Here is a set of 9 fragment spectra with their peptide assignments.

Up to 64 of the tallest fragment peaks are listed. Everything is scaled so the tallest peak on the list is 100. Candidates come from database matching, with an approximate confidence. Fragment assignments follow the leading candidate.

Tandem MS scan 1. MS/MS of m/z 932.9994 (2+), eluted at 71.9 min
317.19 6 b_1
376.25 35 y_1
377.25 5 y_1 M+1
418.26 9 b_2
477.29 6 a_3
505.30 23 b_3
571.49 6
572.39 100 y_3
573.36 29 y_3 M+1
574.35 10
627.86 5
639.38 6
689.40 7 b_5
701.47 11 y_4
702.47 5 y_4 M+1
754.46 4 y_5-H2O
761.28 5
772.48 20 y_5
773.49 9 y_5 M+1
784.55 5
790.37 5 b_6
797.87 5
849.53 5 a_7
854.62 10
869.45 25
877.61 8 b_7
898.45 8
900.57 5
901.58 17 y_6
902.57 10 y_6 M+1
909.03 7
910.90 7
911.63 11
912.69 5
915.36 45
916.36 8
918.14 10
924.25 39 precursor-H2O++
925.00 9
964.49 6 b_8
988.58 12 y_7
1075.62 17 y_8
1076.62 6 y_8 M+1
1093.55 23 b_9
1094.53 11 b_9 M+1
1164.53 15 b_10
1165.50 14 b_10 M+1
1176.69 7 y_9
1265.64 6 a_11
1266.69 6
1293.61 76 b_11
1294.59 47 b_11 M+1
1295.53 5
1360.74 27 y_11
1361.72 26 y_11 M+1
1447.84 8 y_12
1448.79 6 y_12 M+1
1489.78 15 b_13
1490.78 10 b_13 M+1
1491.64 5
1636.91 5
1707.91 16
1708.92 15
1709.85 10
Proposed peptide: [TMT6plex]-STSPSTSSEAEPVK[TMT6plex] (confident)

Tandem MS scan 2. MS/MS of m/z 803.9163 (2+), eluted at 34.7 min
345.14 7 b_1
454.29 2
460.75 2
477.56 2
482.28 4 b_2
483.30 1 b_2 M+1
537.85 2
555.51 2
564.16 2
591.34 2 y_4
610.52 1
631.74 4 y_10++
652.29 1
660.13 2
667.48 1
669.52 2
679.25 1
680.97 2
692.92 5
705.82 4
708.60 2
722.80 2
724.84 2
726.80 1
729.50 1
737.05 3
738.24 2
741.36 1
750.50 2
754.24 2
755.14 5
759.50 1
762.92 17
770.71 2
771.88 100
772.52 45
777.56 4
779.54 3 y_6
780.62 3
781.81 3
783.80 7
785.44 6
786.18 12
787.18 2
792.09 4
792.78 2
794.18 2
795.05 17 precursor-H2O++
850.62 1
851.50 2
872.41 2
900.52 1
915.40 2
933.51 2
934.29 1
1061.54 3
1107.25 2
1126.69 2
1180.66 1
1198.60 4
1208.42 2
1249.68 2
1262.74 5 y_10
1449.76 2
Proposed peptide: [TMT6plex]-DHQM[Oxidation]ASTGGTK[TMT6plex] (confident)

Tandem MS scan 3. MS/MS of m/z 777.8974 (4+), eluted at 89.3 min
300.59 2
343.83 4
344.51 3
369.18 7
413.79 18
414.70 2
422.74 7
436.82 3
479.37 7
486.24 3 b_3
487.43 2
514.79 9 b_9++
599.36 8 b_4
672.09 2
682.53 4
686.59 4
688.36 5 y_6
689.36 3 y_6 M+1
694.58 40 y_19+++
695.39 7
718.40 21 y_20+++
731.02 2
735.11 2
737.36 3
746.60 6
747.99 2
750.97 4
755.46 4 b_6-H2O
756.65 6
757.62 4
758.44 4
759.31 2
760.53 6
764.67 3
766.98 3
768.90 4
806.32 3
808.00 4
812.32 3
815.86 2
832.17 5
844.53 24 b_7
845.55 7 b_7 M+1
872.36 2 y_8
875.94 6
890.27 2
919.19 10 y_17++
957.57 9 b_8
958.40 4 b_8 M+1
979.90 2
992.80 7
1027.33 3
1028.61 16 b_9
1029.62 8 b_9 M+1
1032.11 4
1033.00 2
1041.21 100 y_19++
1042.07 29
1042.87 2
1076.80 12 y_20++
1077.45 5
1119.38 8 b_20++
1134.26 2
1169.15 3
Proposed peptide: [TMT6plex]-QAGLSSAIAPFSSDSPRPTHPSPQSSNR (fairly confident)

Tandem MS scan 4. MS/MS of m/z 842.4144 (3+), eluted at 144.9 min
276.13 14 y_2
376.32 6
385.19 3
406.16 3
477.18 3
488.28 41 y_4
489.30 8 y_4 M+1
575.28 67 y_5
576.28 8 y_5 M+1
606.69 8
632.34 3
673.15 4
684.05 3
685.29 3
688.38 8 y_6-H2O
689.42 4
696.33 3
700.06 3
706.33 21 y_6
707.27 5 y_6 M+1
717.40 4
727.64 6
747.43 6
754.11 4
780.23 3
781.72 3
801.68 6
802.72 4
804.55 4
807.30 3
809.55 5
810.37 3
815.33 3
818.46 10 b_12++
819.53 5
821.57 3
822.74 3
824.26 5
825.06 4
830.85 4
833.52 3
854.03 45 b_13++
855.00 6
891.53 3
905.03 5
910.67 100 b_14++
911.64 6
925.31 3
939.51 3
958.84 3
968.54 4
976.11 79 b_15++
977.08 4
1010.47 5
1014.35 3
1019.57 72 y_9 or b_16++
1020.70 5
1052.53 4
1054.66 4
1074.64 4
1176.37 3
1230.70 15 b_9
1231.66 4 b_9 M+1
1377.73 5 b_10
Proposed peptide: [TMT6plex]-LQLSDEESVFEEALMSPDTR (fairly confident)

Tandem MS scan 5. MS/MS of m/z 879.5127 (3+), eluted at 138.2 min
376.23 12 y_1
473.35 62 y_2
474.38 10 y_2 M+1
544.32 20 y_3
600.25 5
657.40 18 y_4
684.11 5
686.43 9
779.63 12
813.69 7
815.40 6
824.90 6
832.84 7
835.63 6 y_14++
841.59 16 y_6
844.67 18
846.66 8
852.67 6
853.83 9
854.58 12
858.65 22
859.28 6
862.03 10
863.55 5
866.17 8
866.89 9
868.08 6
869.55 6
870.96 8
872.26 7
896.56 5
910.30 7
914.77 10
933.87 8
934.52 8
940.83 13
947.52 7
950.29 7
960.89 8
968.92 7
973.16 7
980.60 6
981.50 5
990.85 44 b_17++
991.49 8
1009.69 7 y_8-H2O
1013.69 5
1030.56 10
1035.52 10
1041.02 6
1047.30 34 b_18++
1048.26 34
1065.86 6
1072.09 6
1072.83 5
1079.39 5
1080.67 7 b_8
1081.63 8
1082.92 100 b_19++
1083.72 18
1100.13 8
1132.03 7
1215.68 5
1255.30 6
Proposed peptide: [TMT6plex]-IAPSHTMIPPATYSVALLAPK[TMT6plex] (fairly confident)

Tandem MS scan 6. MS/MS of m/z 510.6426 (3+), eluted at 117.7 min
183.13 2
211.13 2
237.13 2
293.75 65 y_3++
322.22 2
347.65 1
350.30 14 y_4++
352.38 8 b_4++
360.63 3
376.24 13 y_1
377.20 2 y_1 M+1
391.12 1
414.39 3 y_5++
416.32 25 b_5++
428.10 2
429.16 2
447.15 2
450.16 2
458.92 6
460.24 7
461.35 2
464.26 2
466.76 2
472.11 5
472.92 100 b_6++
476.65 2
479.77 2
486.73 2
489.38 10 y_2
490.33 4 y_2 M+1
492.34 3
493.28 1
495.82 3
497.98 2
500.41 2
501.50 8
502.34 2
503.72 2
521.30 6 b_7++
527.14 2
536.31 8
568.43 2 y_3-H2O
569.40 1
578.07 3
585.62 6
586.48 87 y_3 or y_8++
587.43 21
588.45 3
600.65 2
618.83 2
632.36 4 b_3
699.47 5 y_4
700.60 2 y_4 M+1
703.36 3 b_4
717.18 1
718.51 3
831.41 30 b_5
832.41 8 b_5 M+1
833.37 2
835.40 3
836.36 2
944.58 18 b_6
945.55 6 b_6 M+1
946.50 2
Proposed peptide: [TMT6plex]-EC[Carbamidomethyl]IAQLPLK[TMT6plex] (confident)

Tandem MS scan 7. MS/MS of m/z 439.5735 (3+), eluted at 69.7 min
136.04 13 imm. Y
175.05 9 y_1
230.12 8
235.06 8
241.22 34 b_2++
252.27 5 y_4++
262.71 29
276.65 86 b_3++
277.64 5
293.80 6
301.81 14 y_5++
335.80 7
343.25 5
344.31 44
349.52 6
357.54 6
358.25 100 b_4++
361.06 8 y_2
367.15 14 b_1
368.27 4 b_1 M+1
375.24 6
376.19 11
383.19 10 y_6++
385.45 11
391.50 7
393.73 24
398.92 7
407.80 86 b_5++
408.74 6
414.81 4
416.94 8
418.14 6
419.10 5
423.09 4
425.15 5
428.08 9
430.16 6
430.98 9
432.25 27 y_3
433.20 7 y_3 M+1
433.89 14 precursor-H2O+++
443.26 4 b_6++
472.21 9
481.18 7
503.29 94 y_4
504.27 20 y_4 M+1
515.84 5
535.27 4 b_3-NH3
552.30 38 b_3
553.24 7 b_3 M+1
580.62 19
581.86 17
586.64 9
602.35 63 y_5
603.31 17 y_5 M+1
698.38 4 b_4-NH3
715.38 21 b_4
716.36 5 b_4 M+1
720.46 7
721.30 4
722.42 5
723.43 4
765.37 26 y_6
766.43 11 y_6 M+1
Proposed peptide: [TMT6plex]-HNAYVAAWR (confident)

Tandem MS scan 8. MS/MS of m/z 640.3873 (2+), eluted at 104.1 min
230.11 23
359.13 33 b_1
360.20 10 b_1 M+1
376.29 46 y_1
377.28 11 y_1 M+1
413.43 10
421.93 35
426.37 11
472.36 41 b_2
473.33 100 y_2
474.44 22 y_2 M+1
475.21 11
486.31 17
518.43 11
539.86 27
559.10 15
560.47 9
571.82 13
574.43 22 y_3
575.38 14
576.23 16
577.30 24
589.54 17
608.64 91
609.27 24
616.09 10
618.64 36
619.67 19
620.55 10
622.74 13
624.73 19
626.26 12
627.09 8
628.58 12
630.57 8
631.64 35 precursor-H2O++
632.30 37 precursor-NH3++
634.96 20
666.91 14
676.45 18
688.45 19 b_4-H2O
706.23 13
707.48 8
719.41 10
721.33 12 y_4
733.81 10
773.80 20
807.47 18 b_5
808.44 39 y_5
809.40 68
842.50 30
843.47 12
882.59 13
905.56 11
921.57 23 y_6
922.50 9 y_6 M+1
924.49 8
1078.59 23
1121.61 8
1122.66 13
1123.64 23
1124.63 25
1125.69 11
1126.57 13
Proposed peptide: [TMT6plex]-EISFTPK[TMT6plex] (confident)

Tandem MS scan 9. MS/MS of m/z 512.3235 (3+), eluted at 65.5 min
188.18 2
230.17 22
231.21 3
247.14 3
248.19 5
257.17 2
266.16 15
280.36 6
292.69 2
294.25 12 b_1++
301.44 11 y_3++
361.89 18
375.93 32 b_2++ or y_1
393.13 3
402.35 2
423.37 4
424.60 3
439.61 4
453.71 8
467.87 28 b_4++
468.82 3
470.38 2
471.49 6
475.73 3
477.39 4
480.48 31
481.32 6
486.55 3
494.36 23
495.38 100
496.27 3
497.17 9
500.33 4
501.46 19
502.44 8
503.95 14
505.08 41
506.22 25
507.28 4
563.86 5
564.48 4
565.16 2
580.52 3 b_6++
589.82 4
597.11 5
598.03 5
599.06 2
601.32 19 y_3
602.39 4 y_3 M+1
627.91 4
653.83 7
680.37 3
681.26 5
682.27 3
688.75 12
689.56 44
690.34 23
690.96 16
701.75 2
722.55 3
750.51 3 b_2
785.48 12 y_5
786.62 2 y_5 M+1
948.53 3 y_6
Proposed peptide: [TMT6plex]-K[TMT6plex]YPSPQK[TMT6plex] (confident)

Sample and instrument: The analysed material came from Homo sapiens. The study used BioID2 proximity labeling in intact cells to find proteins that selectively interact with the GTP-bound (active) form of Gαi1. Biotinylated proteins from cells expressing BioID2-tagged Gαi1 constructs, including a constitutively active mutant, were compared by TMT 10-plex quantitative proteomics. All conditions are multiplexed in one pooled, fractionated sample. For digestion, trypsin was used. Peptides were fragmented with CID and the spectra were recorded on Orbitrap Fusion. Fragment masses are of low resolution, good to about 0.5 m/z.